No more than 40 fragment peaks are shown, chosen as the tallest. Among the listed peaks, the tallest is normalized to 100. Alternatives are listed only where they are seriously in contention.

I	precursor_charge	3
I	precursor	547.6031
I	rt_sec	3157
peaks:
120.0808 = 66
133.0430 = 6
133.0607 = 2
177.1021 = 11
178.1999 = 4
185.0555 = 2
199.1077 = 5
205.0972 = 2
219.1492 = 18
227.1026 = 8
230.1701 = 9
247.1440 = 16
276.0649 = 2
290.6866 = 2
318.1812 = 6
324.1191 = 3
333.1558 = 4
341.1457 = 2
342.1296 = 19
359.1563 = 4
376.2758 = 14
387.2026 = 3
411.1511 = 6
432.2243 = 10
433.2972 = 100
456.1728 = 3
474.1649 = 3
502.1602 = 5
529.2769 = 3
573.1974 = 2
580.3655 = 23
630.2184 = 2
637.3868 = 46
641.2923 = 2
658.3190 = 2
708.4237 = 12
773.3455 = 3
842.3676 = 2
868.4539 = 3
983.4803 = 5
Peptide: VFANPEDC(cam)AGFGK(tmt), very high, 99%
Monoisotopic mass: 1639.7867 Da
Precursor error: +0.4 ppm
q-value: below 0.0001
Assigned peaks:
F immonium: 120.0808
C(cam) immonium: 133.0430
GF-CO internal: 177.1021
PE-CO internal: 199.1077
GF internal: 205.0972
a2: 219.1492
PE internal: 227.1026
intact tag: 230.1701
b2: 247.1440
DC(cam) internal: 276.0649
y3^2+: 290.6866
b3: 318.1812
PED-H2O internal: 324.1191
FAN internal: 333.1558
NPE internal: 341.1457
PED internal: 342.1296
y1: 376.2758
b4: 432.2243
y2: 433.2972
NPED internal: 456.1728
PEDC(cam) internal: 502.1602
b5: 529.2769
PEDC(cam)A internal: 573.1974
y3: 580.3655
PEDC(cam)AG internal: 630.2184
y4: 637.3868
b6-NH3: 641.2923
b6: 658.3190
y5: 708.4237
b7: 773.3455
y6: 868.4539
y7: 983.4803

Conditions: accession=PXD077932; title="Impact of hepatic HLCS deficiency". The analysed material came from Mus musculus. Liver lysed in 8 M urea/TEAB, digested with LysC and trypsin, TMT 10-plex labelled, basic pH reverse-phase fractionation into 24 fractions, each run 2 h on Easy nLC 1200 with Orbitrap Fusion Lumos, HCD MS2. Conditions of this sample: run type: fraction series; material: liver; genotype: Hlcs floxed; time: 24 h fasted; tmt mix: eGFP-injected control and iCre-injected Hlcs liver knockout; fraction: 14. The digest was prepared with trypsin. The fragmentation method was HCD, and the measurements were made on Orbitrap Fusion Lumos.